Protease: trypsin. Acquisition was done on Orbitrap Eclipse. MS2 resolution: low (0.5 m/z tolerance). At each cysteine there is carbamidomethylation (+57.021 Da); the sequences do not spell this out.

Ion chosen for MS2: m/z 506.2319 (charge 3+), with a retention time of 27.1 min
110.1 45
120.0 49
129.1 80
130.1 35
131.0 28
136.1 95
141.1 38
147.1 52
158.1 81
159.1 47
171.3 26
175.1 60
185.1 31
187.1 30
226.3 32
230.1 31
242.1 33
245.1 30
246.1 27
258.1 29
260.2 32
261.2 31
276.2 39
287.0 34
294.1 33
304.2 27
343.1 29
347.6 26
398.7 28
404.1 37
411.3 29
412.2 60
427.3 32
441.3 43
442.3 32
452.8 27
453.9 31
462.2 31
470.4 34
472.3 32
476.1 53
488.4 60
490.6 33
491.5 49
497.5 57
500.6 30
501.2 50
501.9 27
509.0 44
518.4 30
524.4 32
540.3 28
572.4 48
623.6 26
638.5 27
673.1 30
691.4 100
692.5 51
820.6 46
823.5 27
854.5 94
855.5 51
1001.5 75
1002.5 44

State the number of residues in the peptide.
Its length is 13 residues.

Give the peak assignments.
110.1: Imm-H, 120.0: Imm-F, 136.1: Imm-Y, 158.1: a2, 175.1: y1, 304.2: y2, 411.3: y10+++, 441.3: y3, 500.6: precursor-H2O+++, 501.2: y7++, 572.4: y9++, 691.4: y5, 692.5: y5 isotope, 854.5: y6, 855.5: y6 isotope, 1001.5: y7, 1002.5: y7 isotope

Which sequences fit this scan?
NATSAAFYSYHER
Confidence: 99%

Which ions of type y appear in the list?
y1, y2, y3, y5, y6, y7, y9 and y10.